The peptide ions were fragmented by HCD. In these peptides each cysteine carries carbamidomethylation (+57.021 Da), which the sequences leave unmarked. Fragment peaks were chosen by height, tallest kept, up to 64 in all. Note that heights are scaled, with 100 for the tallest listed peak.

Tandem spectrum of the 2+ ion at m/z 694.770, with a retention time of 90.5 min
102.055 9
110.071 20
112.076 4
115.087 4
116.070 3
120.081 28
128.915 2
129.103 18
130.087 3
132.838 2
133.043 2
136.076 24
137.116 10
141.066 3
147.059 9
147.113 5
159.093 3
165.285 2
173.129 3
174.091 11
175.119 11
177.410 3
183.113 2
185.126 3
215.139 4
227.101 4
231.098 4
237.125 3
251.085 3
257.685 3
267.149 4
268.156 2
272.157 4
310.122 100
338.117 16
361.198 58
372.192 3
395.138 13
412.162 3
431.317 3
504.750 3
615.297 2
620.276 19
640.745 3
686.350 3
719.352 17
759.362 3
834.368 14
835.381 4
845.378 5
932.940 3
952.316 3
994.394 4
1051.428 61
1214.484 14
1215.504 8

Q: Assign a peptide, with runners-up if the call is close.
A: (carb)-MYGCDVGSDWR
How sure: 99%
Alternatives: n/a

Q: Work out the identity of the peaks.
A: y1 = 175.119, y2 = 361.198, y5 = 620.276, y6 = 719.352, y7 = 834.368, y8 = 994.394, y9 = 1051.428, y10 = 1214.484, b2 = 338.117, b3 = 395.138, a1 = 147.059, a2 = 310.122, imm(C(cam)) = 133.043, imm(Y) = 136.076, imm(W) = 159.093

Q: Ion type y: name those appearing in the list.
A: y1, y2, y5, y6, y7, y8, y9 and y10.

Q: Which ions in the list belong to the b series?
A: b2 and b3.

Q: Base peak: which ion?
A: m/z 310.122 is labelled a2, which refers to the first 2 residues (MY), charge 1+, minus CO.